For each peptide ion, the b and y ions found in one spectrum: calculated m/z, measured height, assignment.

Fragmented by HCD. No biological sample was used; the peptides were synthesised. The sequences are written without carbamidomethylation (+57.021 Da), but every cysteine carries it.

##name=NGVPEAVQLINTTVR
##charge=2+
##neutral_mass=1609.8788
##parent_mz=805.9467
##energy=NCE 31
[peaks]
{172.0717, 33} b2|{175.1190, 8} y1|{271.1401, 39} b3|{375.2350, 2} y3|{476.2827, 3} y4|
{590.3256, 12} y5|{670.8802, 30} y12^2+|{703.4097, 18} y6|{720.4145, 1} y13^2+|{816.4938, 16} y7|
{944.5524, 30} y8|{1043.6207, 13} y9|{1114.6578, 18} y10|{1243.7004, 6} y11|{1340.7533, 100} y12
END

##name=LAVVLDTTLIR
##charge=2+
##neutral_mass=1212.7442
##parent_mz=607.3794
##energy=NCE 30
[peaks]
{175.1190, 9} y1|{185.1284, 57} b2|{284.1969, 54} b3|{288.2030, 3} y2|{383.2653, 17} b4|
{401.2871, 3} y3|{416.2504, 2} y7^2+|{465.7846, 2} y8^2+|{496.3493, 3} b5|{502.3347, 5} y4|
{515.3188, 2} y9^2+|{603.3824, 23} y5|{611.3763, 1} b6|{718.4094, 57} y6|{813.4716, 4} b8|
{831.4935, 100} y7|{930.5618, 69} y8|{1029.6302, 26} y9|{1100.6674, 7} y10
END

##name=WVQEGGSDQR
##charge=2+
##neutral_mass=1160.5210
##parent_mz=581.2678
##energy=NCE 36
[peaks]
{175.1190, 10} y1|{286.1550, 24} b2|{303.1775, 100} y2|{414.2136, 4} b3|{418.2045, 4} y3|
{505.2365, 5} y4|{562.2579, 8} y5|{619.2794, 56} y6|{748.3220, 39} y7|{859.3581, 36} b8|
{876.3806, 64} y8|{975.4490, 24} y9
END

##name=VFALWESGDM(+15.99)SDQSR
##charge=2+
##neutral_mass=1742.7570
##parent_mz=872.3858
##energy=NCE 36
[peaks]
{175.1190, 12} y1|{247.1441, 100} b2|{262.1510, 6} y2|{318.1812, 86} b3|{390.2096, 38} y3|
{431.2653, 4} b4|{505.2365, 7} y4|{592.2686, 10} y5|{617.3446, 3} b5|{739.3040, 11} y6|
{746.3872, 2} b6|{854.3309, 2} y7|{911.3524, 11} y8|{998.3843, 25} y9|{1127.4270, 20} y10|
{1313.5062, 12} y11
END

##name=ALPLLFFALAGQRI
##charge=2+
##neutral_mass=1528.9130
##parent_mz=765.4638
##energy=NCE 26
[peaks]
{132.1019, 7} y1|{185.1284, 15} b2|{282.1812, 37} b3|{288.2030, 15} y2|{395.2653, 45} b4|
{416.2616, 14} y3|{473.2831, 93} y4|{508.3493, 31} b5|{544.3202, 84} y5|{655.4178, 17} b6|
{657.4042, 62} y6|{673.4032, 100} y12^2+|{699.9164, 12} b13^2+|{728.4413, 43} y7|{802.4861, 22} b7|
{873.5233, 22} b8|{875.5098, 57} y8|{986.6074, 9} b9|{1022.5782, 76} y9|{1057.6444, 7} b10|
{1135.6622, 31} y10|{1248.7463, 7} y11|{1345.7991, 13} y12
END

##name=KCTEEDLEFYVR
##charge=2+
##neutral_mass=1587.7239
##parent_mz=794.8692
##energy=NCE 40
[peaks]
{175.1190, 97} y1|{274.1874, 19} y2|{289.1329, 36} b2|{437.2507, 24} y3|{584.3191, 71} y4|
{648.2657, 3} b5|{713.3617, 25} y5|{763.2927, 5} b6|{826.4457, 100} y6|{941.4727, 39} y7|
{1005.4194, 3} b8|{1070.5153, 36} y8|{1199.5579, 24} y9|{1300.6056, 41} y10|{1460.6362, 17} y11
END

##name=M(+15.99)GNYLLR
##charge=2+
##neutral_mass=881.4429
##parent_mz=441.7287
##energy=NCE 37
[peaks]
{175.1190, 100} y1|{205.0641, 25} b2|{288.2030, 84} y2|{319.1071, 10} b3|{401.2871, 65} y3|
{482.1704, 2} b4|{564.3504, 63} y4|{678.3933, 28} y5|{735.4148, 43} y6
END

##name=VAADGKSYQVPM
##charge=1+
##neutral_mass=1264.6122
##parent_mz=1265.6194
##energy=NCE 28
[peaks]
{171.1128, 2} b2|{247.1111, 3} y2|{357.1768, 5} b4|{414.1983, 3} b5|{542.2933, 17} b6|
{629.3253, 12} b7|{792.3887, 12} b8|{909.4499, 4} y8|{920.4472, 30} b9|{1019.5156, 100} b10|
{1095.5139, 2} y10|{1116.5684, 3} b11
END